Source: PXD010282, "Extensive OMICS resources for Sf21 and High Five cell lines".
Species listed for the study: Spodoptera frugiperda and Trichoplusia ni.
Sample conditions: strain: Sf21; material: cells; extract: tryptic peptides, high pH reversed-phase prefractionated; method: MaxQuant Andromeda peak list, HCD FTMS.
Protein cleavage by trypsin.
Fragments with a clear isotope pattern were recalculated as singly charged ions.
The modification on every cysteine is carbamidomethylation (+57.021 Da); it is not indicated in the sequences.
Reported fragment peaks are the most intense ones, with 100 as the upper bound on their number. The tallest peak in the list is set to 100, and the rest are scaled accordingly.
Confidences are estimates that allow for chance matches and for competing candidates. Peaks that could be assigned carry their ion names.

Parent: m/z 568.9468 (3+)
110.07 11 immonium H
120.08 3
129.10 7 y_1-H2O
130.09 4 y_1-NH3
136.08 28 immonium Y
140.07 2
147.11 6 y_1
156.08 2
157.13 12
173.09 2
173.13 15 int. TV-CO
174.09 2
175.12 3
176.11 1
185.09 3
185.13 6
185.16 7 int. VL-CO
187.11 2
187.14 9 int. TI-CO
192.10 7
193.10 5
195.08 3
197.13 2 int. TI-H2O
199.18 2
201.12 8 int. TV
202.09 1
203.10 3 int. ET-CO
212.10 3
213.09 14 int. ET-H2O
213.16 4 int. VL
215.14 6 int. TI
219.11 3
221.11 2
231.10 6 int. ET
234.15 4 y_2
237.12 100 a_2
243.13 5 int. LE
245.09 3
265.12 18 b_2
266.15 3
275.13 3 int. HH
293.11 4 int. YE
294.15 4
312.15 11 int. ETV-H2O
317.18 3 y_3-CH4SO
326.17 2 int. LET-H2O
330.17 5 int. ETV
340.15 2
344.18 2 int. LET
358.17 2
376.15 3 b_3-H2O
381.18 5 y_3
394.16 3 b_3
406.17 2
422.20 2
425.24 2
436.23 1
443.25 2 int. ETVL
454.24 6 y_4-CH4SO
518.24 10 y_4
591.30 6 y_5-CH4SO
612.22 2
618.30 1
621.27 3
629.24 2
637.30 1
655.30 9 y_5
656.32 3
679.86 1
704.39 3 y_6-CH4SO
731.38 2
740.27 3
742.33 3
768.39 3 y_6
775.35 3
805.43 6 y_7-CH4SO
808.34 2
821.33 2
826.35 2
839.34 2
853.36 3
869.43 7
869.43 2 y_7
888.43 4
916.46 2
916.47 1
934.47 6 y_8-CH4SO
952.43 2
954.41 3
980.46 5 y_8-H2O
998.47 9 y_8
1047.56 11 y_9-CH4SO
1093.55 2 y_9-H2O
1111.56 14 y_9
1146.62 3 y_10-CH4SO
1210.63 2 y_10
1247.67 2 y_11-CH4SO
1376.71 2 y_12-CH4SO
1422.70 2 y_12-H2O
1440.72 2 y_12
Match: TYETVLETIHHM[Oxidation]SK
Assignment confidence: 99%
Lower-ranked matches: n/a
Modifications: oxidation on M12
Molecular formula: C74H117N19O25S
Calculated monoisotopic mass: 1703.8189 Da
Intensity explained: 74%
Residues the ladder does not order: T1-Y2